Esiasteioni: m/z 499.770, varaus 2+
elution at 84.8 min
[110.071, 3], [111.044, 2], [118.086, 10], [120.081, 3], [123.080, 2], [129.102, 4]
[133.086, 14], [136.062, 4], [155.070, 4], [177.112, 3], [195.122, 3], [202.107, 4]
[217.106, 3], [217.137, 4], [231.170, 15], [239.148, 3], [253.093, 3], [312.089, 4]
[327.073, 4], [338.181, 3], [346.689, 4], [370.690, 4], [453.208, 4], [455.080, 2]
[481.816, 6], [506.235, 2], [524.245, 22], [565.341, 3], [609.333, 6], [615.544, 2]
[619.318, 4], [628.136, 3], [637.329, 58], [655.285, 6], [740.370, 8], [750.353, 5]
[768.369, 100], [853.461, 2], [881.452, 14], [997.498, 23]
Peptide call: SLHDAIMIV
Match confidence: high
Mods: none
Share of listed intensity explained: 69%
Cleavages seen: 6 of 8
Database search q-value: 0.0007
Source protein: T-complex protein 1 subunit eta (CCT7, Q99832)
Position in protein: 388-396
Protein's organism: Homo sapiens
Assignments: imm H 110.071; y1 118.086; y2 231.170; int HD 253.093; b3 338.181; b4 453.208; b5-H2O 506.235; b5 524.245; a6 609.333; b6-H2O 619.318; b6 637.329; a7 740.370; b7-H2O 750.353; b7 768.369; a8 853.461; b8 881.452

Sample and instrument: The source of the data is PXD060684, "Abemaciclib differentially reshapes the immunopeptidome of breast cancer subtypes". The material is from Homo sapiens. Experimental condition: strain: CAMA-1; material: cell line; health: breast adenocarcinoma (HR+); treatment: vehicle (DMSO). These are peptides measured without any protease digest. Spectra were acquired on LTQ FT.